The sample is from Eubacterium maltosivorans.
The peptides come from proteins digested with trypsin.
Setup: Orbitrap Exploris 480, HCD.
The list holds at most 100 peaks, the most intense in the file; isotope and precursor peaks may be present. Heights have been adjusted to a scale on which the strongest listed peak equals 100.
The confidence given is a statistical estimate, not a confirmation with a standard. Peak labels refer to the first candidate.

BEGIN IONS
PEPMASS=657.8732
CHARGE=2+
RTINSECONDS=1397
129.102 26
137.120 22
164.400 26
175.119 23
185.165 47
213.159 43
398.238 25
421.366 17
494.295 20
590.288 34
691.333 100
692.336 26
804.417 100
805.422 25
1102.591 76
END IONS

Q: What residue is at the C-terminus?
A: That is arginine (R).

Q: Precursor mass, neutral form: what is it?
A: Evaluating 2 × (m/z − 1.00728) gives 1313.732 Da.

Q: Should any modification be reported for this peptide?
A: The answer is no.

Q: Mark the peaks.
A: y1 +R at 175.119 | y6 at 590.288 | y7 +T at 691.333 | y8 +I at 804.417 | y11 +ANL at 1102.591 | b2 +LV at 213.159 | b4 +AN at 398.238 | b5-NH3 at 494.295 | a2 at 185.165 | y7 isotope at 692.336 | y8 isotope at 805.422

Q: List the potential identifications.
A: LVANLITTAGADR - confident